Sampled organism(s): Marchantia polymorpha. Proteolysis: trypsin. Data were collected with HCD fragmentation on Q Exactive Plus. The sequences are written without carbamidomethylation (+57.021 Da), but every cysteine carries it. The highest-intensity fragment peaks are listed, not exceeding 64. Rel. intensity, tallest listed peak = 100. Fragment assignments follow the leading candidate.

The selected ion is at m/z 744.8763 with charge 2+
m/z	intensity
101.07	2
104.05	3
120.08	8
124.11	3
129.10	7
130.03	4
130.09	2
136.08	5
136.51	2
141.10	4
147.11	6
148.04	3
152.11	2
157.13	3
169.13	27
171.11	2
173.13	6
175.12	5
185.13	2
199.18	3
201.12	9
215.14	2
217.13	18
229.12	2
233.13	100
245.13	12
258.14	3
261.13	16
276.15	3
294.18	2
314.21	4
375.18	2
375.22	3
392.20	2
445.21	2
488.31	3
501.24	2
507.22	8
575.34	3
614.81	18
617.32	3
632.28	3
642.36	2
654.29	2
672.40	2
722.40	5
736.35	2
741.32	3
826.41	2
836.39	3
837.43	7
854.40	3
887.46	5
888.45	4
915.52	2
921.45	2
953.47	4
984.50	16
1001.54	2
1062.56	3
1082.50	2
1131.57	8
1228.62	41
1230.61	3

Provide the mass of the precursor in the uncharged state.
The neutral mass is 1487.738 Da, from (m/z − 1.00728) × 2.

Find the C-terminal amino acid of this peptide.
Lysine (K)

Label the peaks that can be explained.
y1 147.11
y2 276.15
y3 375.22
y4 488.31
y5 575.34
y6 722.40
y7 837.43
y8 984.50
y9 1131.57
y10 1228.62
y10 2+ 614.81
b2 261.13
y1-H2O 129.10
y1-NH3 130.09
y2-H2O 258.14
b3-CH4SO 294.18
a2 233.13
int(SL-CO) 173.13
int(SL) 201.12
int(PF-CO) 217.13
int(VE) 229.12
int(PF) 245.13
int(PFF) 392.20
int(PFFD) 507.22
int(PFFDF) 654.29
int(PFFDFS) 741.32
immonium M 104.05
immonium F 120.08

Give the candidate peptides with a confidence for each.
M[+15.9949]IPFFDFSLVEK, very high

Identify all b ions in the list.
b2.